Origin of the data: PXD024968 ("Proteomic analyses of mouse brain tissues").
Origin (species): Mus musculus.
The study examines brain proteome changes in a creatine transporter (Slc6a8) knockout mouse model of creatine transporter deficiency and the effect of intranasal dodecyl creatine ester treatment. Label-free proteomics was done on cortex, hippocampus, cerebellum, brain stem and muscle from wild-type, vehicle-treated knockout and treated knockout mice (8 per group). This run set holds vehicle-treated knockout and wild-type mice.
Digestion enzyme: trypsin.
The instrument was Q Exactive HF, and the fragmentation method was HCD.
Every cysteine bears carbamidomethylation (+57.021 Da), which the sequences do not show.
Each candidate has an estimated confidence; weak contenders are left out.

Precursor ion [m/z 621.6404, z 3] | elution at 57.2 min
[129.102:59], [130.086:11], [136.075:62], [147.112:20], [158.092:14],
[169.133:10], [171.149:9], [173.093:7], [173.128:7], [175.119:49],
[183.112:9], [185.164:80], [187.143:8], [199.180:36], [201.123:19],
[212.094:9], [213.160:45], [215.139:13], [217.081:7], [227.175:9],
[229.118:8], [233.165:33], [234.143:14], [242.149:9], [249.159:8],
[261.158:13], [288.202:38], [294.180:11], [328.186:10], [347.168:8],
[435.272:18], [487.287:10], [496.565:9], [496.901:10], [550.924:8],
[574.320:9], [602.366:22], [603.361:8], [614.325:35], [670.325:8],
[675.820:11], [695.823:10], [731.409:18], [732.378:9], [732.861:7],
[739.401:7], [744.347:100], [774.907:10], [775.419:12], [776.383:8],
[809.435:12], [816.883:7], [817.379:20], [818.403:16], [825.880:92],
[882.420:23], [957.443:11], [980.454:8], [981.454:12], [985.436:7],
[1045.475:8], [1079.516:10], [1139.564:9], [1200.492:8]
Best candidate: VLYPNDNFFEGKELR with a sodium ion in place of a proton (+21.982 Da); the site is not settled
Estimated confidence: very likely, 90%
Precursor neutral mass: 1861.899 Da
What each peak is: imm(Y) 136.075, y1-17 158.092, y1 175.119, a2 185.164, b2 213.160, y2 288.202, y12^3 496.565, y12^3+i 496.901, y13^3 550.924, y5 602.366, y11^2 695.823, y6 731.409, y12^2 744.347, y13-18^2 816.883, y13^2 825.880, y14^2 882.420, a8 957.443, b8 985.436